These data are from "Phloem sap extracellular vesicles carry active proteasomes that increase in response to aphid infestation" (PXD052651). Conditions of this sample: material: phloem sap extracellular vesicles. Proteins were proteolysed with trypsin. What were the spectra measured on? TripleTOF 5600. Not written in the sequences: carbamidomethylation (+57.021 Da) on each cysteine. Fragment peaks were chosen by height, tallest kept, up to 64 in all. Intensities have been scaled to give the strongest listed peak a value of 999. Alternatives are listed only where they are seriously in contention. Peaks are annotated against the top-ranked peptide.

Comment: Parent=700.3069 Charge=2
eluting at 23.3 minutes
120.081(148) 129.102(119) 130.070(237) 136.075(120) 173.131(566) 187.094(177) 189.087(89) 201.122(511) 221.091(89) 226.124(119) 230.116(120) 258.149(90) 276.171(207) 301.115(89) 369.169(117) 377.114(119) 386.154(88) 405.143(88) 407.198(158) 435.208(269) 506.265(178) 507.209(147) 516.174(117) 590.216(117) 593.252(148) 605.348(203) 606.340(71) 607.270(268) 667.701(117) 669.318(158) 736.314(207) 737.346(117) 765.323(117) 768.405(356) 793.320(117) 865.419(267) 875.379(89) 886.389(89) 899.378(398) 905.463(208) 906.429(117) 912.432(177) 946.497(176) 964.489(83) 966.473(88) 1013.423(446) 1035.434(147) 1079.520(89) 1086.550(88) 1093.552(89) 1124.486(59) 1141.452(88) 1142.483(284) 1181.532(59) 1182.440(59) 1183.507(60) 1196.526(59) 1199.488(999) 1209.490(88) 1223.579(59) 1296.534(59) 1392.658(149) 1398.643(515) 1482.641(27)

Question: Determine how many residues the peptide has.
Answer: 12 residues in total.

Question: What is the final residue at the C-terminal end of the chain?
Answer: It is lysine (K).

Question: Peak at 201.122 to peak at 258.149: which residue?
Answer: The match is glycine (G): gap 57.027, residue mass 57.021.

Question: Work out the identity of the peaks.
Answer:
y1-18	129.10
immonium Y	136.08
a2	173.13
b2	201.12
b3	258.15
internal-GEN	301.12
y3	407.20
y8(2+)	507.21
y5	607.27
y6	736.31
y7	899.38
y8	1013.42
y9	1142.48
y10-17	1182.44
y10	1199.49

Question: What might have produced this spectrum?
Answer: SLGENYEEAMEK - 99%

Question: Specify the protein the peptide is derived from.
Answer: Serine aminopeptidase S33 domain-containing protein (E5676_scaffold16G002130, A0A5A7UIU1), residues 151 to 162.

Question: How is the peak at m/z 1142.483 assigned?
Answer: The peak at m/z 1142.483 is assigned to y9, which represents the last 9 residues (ENYEEAMEK), charge 1+.

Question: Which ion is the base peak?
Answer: The peak at m/z 1199.488 is assigned to y10, which represents the last 10 residues (GENYEEAMEK), charge 1+.